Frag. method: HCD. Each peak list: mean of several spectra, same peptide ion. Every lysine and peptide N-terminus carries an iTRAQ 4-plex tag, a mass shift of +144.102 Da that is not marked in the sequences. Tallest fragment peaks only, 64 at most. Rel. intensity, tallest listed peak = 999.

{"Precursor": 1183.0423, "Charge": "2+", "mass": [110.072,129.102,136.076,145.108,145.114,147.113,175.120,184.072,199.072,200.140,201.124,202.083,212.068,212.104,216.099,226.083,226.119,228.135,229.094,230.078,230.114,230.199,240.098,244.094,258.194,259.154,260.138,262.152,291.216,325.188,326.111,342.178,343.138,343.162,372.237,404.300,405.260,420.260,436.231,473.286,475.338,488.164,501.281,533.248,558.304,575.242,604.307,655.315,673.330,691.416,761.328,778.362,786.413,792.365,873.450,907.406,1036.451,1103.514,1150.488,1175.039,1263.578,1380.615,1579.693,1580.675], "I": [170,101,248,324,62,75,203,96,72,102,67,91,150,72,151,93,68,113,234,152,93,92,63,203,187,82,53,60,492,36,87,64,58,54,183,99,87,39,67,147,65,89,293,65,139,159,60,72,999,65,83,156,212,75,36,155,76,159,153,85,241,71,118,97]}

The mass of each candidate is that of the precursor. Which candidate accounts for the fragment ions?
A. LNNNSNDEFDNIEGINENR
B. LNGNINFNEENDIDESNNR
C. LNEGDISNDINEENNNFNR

Answer: C

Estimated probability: 0.99
What each peak is:
* 145.108 = tag ion
* 175.120 = y1
* 184.072 = int(SN-18)
* 200.140 = int(IN-28)
* 201.124 = int(IS)
* 202.083 = int(SN)
* 216.099 = int(NE-28)
* 226.083 = int(NE-18)
* 228.135 = int(IN)
* 229.094 = int(NN)
* 230.078 = int(ND)
* 230.199 = a1
* 244.094 = int(NE)
* 258.194 = b1
* 343.138 = int(NNN)
* 343.162 = int(NDI)
* 372.237 = b2
* 436.231 = y3
* 473.286 = a3
* 501.281 = b3
* 533.248 = y4-17
* 558.304 = b4
* 655.315 = b5-18
* 673.330 = b5
* 761.328 = y6-17
* 778.362 = y6
* 786.413 = b6
* 873.450 = b7
* 907.406 = y7
* 1036.451 = y8
* 1150.488 = y9
* 1263.578 = y10
* 1579.693 = y13
* 1580.675 = y13 13C